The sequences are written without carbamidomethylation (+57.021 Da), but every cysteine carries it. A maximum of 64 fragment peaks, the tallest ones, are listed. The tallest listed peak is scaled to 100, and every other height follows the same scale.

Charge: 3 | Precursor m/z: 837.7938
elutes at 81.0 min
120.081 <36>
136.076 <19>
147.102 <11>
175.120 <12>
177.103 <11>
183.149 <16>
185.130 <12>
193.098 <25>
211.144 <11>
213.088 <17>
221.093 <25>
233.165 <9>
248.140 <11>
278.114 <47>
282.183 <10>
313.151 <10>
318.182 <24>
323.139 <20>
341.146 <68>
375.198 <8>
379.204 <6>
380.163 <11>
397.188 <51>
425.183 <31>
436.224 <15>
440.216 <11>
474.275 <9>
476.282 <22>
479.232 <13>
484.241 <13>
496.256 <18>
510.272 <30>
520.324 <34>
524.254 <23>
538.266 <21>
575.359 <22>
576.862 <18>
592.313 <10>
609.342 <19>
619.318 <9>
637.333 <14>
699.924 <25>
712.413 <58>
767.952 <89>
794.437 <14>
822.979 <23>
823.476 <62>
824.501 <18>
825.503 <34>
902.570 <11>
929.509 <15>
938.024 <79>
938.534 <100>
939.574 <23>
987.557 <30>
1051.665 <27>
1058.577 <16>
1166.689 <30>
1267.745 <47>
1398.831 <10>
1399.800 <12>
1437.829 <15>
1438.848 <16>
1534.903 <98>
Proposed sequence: GYGFIVPDQPGLTDILLHVTSLR
Posterior probability: 99%
Modifications: none
Chemical formula: C116H183N29O33
Calculated monoisotopic mass: 2510.3533 Da
Bonds covered: 14 of 22
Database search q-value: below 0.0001
Source protein: Cold-shock family protein (BruAb1_1268, Q57CM8)
Residues: 38-60
Species: Brucella abortus
Observed mass: 2510.360 Da
Residues whose order the peaks leave open: G1-Y2, P7-Q9, P10-L12, T20-L22
Fragment matches: y(14) = 1534.903; y(14)++ = 767.952; y(17)++ = 938.024; int. PDQ = 341.146; y(15)-NH3++ = 823.476; y(6) = 712.413; a(4) = 397.188; y(11) = 1267.745; b(3) = 278.114; immonium F = 120.081; y(7) = 825.503; b(4) = 425.183; a(5) = 510.272; y(18)++ = 987.557; y(10) = 1166.689; y(9) = 1051.665; b(2) = 221.093; a(2) = 193.098; int. GFI = 318.182; y(15)-H2O++ = 822.979; y(4) = 476.282; y(5) = 575.359; b(5) = 538.266; a(6) = 609.342; immonium Y = 136.076; int. PD = 213.088; y(17)-NH3++ = 929.509; b(6) = 637.333; int. PGLTD = 484.241; y(1) = 175.120; int. VPDQ = 440.216; b(6)-H2O = 619.318

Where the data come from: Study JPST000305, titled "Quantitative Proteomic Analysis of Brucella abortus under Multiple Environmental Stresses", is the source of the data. Taxonomy: Brucella abortus. Recorded for this sample: strain: 104-M; material: cells. The peptides come from proteins digested with trypsin. The spectra were recorded on Q Exactive.